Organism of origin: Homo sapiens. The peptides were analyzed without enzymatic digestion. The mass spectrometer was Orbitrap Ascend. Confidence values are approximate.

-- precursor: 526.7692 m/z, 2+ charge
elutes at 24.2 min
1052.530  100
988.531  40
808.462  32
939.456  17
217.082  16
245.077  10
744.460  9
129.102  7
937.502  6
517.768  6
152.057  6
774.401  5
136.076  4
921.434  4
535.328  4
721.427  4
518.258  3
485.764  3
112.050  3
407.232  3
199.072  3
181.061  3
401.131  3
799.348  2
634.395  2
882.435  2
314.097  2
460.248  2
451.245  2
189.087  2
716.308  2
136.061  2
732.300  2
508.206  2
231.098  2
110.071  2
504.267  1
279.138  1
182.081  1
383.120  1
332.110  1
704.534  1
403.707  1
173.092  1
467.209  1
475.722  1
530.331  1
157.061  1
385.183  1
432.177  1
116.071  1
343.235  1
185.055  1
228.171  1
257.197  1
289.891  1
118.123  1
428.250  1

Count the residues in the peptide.
It contains 9 residues.

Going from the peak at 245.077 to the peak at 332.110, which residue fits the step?
The two peaks differ by 87.033; this matches serine (S), residue mass 87.032.

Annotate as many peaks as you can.
279.138 [y2 +M(ox)I], 407.232 [y3 +K], 535.328 [y4 +K], 634.395 [y5 +V], 721.427 [y6 +S], 808.462 [y7 +S], 937.502 [y8 +E], 245.077 [b2 +DE], 332.110 [b3 +S], 774.401 [b7], 921.434 [b8 +M(ox)], 343.235 [y3-CH4SO], 744.460 [y7-CH4SO], 460.248 [y8-H2O++], 314.097 [b3-H2O], 401.131 [b4-H2O], 217.082 [a2], 517.768 [precursor-H2O++], 518.258 [precursor-NH3++], 1052.530 [precursor]

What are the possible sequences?
1) DESSVKKM(ox)I: 99%

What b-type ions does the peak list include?
b2, b3, b7 and b8.

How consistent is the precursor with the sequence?
Since the calculated m/z is 526.7683, the error works out to +1.8 ppm.

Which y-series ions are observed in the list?
y2, y3, y4, y5, y6, y7 and y8.

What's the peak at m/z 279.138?
The ion at m/z 279.138 is y2, corresponding to the last 2 residues (MI), charge 1+.